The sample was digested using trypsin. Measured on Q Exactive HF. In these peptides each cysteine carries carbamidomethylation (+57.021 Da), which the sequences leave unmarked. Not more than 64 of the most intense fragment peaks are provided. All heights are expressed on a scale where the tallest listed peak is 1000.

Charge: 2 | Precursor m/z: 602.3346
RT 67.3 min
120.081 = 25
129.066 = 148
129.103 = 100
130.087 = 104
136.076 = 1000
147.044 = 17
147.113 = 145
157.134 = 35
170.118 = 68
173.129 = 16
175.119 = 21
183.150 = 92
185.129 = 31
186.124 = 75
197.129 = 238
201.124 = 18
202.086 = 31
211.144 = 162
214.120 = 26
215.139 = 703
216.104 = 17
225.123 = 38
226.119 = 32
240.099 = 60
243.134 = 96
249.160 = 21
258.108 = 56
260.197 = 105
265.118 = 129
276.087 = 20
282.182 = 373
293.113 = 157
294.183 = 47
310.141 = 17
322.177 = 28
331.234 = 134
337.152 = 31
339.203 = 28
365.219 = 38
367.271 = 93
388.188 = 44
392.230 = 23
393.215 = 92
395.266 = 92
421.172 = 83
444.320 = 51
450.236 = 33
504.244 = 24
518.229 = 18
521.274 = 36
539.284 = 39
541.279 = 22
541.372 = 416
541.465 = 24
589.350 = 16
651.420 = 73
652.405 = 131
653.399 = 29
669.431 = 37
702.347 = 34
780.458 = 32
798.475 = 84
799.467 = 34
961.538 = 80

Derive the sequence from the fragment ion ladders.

The precursor m/z of 602.3346 at charge 2+ translates to a neutral mass of 1202.655 Da.

y series from the C-terminal end, starting value H2O + H+ (19.018):
y1 147.113: +128.095 = K
y2 260.197: +113.084 = L/I
y3 331.234: +71.037 = A
y4 444.320: +113.086 = L/I
y5 541.372: +97.052 = P
y6 669.431: +128.059 = Q
y7 798.475: +129.044 = E
y8 961.538: +163.063 = Y
Mass difference, last y ion to MH+: 242.12 = a gap that fits E + L/I, or K + N (order open)

That gives [242.12 Da]YEQPLALK; these steps do not settle the rest. Each L may be isoleucine.

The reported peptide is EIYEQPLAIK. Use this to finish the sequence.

The gap of 242.12 is EI, calculated 242.127.
Its calculated mass is 1202.655 Da, and the precursor gives 1202.655.

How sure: 0.99
Marked peaks: 129.103 -> y1-H2O; 130.087 -> y1-NH3; 136.076 -> imm. Y; 147.113 -> y1; 157.134 -> int LA-CO; 183.150 -> int PL-CO; 185.129 -> int LA; 211.144 -> int PL; 215.139 -> a2; 225.123 -> b2-H2O; 226.119 -> int QP; 240.099 -> int EQ-H2O; 243.134 -> b2; 258.108 -> int EQ; 260.197 -> y2; 265.118 -> int YE-CO; 282.182 -> int PLA; 293.113 -> int YE; 331.234 -> y3; 339.203 -> int QPL; 388.188 -> b3-H2O; 395.266 -> int PLAI; 421.172 -> int YEQ; 444.320 -> y4; 518.229 -> int YEQP; 541.372 -> y5; 652.405 -> y6-NH3; 669.431 -> y6; 780.458 -> y7-H2O; 798.475 -> y7; 961.538 -> y8